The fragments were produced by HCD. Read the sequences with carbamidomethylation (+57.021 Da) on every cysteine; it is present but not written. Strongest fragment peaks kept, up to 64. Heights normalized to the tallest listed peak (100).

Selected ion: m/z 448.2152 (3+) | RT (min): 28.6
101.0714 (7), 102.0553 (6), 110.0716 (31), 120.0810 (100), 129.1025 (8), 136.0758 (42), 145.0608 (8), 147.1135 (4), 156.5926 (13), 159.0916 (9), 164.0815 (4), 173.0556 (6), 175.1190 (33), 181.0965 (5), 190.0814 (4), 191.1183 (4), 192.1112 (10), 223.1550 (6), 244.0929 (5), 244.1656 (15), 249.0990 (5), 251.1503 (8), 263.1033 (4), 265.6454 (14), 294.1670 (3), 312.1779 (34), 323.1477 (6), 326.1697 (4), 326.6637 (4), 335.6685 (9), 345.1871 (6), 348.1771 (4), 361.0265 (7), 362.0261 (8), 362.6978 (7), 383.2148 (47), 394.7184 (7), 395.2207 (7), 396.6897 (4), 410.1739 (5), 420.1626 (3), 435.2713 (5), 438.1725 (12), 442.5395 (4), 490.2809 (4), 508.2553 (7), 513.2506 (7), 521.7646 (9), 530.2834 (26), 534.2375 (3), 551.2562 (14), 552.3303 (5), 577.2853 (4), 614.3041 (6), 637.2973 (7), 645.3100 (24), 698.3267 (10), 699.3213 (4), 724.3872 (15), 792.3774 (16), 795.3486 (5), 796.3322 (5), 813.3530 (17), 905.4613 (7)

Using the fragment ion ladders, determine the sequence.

Since the precursor at m/z 448.2152 has charge 3+, its neutral mass is 1341.624 Da.

y ions read from the C-terminal end; the starting point is water plus a proton (19.018):
y1 175.1190: +156.1012 = R
y2 312.1779: +137.0589 = H
y3 383.2148: +71.0369 = A
y4 530.2834: +147.0686 = F
y5 645.3100: +115.0266 = D
y6 792.3774: +147.0674 = F
y7 905.4613: +113.0839 = L/I
Subtracting the last y ion from MH+: 437.17 = unidentified residues

b series, reading in from the N-terminus, initial value a proton (1.007):
b2 173.0556: +172.0483 = tentatively D + G, order unknown
b4 438.1725: +265.1169 = tentatively H + Q, order unknown
b5 551.2562: +113.0837 = L/I
b6 698.3267: +147.0705 = F
b7 813.3530: +115.0263 = D

Partial sequence: [gap 172.0483][gap 265.1169]LFDFAHR. L is written for L/I.

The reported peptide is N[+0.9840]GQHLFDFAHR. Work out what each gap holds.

- N[+0.9840]G: calculated 172.048, observed 172.0483
- QH: calculated 265.117, observed 265.1169
Its calculated mass is 1341.621 Da, and the precursor gives 1341.624.

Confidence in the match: confident
Explained peaks: 101.0714 immonium Q, 110.0716 immonium H, 120.0810 immonium F, 145.0608 a2, 156.5926 y2 2+, 173.0556 b2, 175.1190 y1, 192.1112 y3 2+, 223.1550 int(HL-CO), 251.1503 int(HL), 263.1033 int(FD), 265.6454 y4 2+, 294.1670 y2-H2O, 312.1779 y2, 323.1477 int(GQH), 348.1771 y8 3+, 383.2148 y3, 396.6897 y6 2+, 410.1739 int(FDF), 420.1626 b4-H2O, 438.1725 b4, 442.5395 prec-NH3 3+, 521.7646 y8 2+, 530.2834 y4, 551.2562 b5, 577.2853 y9-NH3 2+, 614.3041 y10 2+, 645.3100 y5, 698.3267 b6, 792.3774 y6, 795.3486 b7-H2O, 796.3322 b7-NH3, 813.3530 b7, 905.4613 y7